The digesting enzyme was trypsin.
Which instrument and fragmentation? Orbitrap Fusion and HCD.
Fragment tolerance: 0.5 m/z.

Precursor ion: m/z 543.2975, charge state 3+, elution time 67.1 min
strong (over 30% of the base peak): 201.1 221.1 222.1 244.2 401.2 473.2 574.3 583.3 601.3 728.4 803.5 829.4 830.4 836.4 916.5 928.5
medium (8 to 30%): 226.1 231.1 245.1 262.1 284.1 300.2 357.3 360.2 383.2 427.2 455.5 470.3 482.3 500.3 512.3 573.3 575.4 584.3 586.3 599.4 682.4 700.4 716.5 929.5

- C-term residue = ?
  K = lysine.

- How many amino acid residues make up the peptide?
  Residues: 15.

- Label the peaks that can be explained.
    244.2 y2 +PK
  357.3 y3 +I
  470.3 y4 +I
  599.4 y5 +E
  300.2 y5++
  728.4 y6 +E
  829.4 y7 +T
  928.5 y8 +V
  201.1 b2 +AE
  401.2 b4 +TV
  601.3 b6 +EA
  700.4 b7 +V
  226.1 y2-H2O
  284.1 b3-H2O
  383.2 b4-H2O
  512.3 b5-H2O
  583.3 b6-H2O
  573.3 a6
  584.3 b6-H2O iso1
  830.4 y7 iso1
  929.5 y8 iso1

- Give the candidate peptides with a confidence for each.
  AETVEAVVTEEIIPK 0.99

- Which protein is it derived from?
  Patellin-4 (PATL4, Q94C59), residues 142 to 156; the same sequence is also encoded elsewhere (other genes: 3).

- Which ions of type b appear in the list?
  b2, b4, b6 and b7.